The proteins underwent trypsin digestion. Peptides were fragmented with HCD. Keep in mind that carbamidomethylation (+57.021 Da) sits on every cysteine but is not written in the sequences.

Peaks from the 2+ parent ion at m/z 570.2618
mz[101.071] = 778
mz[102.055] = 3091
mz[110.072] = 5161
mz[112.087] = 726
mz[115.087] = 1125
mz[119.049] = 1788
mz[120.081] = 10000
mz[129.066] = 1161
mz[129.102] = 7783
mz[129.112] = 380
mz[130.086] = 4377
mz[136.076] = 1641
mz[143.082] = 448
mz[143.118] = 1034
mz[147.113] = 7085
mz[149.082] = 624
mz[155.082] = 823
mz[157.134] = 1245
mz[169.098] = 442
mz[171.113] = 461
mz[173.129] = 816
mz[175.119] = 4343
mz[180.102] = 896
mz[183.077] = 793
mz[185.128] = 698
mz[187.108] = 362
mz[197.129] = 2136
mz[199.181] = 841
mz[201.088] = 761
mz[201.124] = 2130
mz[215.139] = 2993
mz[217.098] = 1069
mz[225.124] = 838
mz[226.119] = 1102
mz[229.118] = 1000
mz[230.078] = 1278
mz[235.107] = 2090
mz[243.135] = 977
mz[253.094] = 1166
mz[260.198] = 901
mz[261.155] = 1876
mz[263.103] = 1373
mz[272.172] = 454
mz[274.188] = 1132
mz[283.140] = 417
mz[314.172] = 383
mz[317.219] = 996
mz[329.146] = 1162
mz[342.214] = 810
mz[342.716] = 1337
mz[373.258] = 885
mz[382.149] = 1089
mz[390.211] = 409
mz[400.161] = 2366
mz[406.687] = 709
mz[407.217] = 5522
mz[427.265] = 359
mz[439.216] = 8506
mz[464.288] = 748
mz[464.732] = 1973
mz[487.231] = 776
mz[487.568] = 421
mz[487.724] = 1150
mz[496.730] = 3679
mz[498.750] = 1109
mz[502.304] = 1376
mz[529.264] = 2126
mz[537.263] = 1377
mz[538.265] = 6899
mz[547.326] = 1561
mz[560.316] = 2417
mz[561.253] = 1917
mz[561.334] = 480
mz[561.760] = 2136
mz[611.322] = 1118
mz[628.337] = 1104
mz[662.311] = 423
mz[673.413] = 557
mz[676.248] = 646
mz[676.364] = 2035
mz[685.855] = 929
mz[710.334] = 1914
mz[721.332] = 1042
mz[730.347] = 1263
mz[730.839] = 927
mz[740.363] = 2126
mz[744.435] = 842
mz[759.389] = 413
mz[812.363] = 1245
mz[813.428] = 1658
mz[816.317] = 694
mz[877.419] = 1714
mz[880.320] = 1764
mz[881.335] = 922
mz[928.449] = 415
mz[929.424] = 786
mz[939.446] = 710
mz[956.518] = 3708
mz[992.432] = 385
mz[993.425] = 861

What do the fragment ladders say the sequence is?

The neutral mass is 1138.509 Da for the 2+ precursor at m/z 570.2618.

y-ion ladder, read starting at the C-terminus, from H2O plus a proton (19.018):
y1 147.113: +128.095 = K
y2 260.198: +113.085 = L/I
y3 317.219: +57.021 = G
y4 464.288: +147.069 = F
y5 611.322: +147.034 = M(+15.99)
y6 740.363: +129.041 = E
y7 877.419: +137.056 = H
The gap from the last y ion to the whole peptide (MH+) is 262.10, which corresponds to tentatively D + F, or M + M, order unknown

b ladder, starting at 1.007 for a proton, read from the N-terminus:
b2 263.103: +262.096 = tentatively D + F, or M + M, order unknown
b3 400.161: +137.058 = H
b5 676.248: +276.087 = tentatively E + M(+15.99), order unknown
b7 880.320: +204.072 = tentatively F + G, or G + M(+15.99), order unknown
Delta mass, final b ion to full peptide (MH+ minus water): 241.19 = tentatively K + L/I, order unknown

Combined: <262.096>HEM(ox)FGLK. These steps give only the mass of each gap. Leu and Ile weigh the same, so both are written L.

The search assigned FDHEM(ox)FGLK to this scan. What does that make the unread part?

- FD: calculated 262.095, observed 262.096
Whole peptide: calculated 1138.512 Da, measured 1138.509.

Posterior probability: 0.99
Assignments: 120.081 imm F, 439.216 y7(2+), 129.102 y1-H2O, 147.113 y1, 538.265 parent-CH4SO(2+), 407.217 y7-CH4SO(2+), 110.072 imm H, 130.086 y1-NH3, 496.730 y8(2+), 102.055 imm E, 400.161 b3, 561.760 parent-H2O(2+) iso1, 740.363 y6, 235.107 a2, 676.364 y6-CH4SO, 464.732 y8-CH4SO(2+), 561.253 parent-H2O(2+), 880.320 b7, 877.419 y7, 813.428 y7-CH4SO, 547.326 y5-CH4SO, 263.103 b2, 487.724 y8-H2O(2+), 611.322 y5, 382.149 b3-H2O, 317.219 y3, 260.198 y2, 993.425 b8, 464.288 y4, 676.248 b5, 928.449 y8-CH4SO